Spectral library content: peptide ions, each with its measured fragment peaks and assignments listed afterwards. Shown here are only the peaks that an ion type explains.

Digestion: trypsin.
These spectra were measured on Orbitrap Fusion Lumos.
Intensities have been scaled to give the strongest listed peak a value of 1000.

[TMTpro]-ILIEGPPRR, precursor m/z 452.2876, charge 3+
```
175.119:413 <y1>
291.677:972 <y5^2+>
305.214:480 <intact tag>
390.303:120 <a1>
411.246:161 <y3-NH3>
418.299:931 <b1>
469.281:160 <y8^2+>
531.382:1000 <b2>
565.319:450 <y5-NH3>
582.347:495 <y5>
644.468:285 <b3>
694.362:304 <y6-NH3>
711.386:278 <y6>
773.509:167 <b4>
807.445:174 <y7-NH3>
824.472:172 <y7>
830.530:52 <b5>
920.532:214 <y8-NH3>
937.554:218 <y8>
```
Conf.: very strong

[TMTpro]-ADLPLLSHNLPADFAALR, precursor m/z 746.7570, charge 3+
```
110.071:246 <imm(H)>
175.118:88 <y1>
197.102:35 <internal-SH-CO>
207.087:23 <internal-SH-H2O>
211.143:25 <internal-LP>
225.098:57 <internal-SH>
252.108:86 <internal-HN>
284.122:35 <internal-PAD>
339.140:80 <internal-SHN>
365.193:30 <internal-HNL>
376.251:44 <b1>
430.277:26 <y4>
430.733:21 <y8^2+>
431.191:19 <internal-PADF>
452.223:51 <internal-LSHN>
491.278:302 <b2>
502.228:37 <internal-PADFA>
567.334:116 <b8-H2O^2+>
573.265:40 <internal-PADFAA>
576.341:62 <b8^2+>
577.344:369 <y5>
604.361:625 <b3>
612.828:49 <y11^2+>
633.360:331 <b9^2+>
689.902:107 <b10^2+>
692.370:47 <y6>
701.413:71 <b4>
741.081:32 <precursor-NH3^3+>
763.408:53 <y7>
786.503:76 <a5>
814.497:409 <b5>
817.951:50 <y15^2+>
831.462:40 <b13^2+>
843.432:41 <y8-NH3>
860.459:1000 <y8>
899.586:34 <a6>
927.582:177 <b6>
973.543:280 <y9>
986.617:21 <a7>
996.602:188 <b7-H2O>
1014.613:222 <b7>
1070.560:55 <y10-NH3>
1087.585:382 <y10>
1224.644:101 <y11>
1293.654:20 <y12-H2O>
1294.650:31 <y12-NH3>
1311.677:172 <y12>
1424.762:47 <y13>
1634.897:54 <y15>
```
Conf.: very strong